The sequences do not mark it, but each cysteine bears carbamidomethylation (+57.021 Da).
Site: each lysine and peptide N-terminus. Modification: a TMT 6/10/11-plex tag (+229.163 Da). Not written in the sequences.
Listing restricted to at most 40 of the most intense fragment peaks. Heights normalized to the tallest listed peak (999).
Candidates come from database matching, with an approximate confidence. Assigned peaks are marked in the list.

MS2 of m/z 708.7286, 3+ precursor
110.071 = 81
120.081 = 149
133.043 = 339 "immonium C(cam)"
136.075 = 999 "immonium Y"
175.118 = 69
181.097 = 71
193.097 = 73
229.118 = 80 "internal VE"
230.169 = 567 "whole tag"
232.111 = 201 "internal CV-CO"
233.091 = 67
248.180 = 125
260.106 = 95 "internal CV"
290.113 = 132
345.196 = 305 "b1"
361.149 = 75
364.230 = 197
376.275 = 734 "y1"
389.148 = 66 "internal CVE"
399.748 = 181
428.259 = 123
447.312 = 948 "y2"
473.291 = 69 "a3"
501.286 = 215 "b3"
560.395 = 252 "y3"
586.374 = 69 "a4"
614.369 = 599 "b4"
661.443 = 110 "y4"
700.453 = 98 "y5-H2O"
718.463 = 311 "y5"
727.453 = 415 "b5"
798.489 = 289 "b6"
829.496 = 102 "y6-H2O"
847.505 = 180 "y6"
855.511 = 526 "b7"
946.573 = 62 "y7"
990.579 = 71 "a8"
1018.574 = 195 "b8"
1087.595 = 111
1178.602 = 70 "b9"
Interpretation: N[Deamidated]GVIIAGYCVEGTLAK
How sure: 99%
Close rivals: none close
Modified residues: deamidation on N1; Molecular formula: C89[13C]8H160N20[15N]2O28S; Monoisotopic mass: 2123.1702 Da; Error: -2.9 ppm; Intensity explained: 85%; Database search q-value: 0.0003; Taxon: Mus musculus; Precursor neutral mass: 2123.164 Da

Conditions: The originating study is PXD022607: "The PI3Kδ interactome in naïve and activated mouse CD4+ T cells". The biological material was derived from Mus musculus. Proteolytic enzyme: trypsin. Acquisition: HCD on Q Exactive Plus.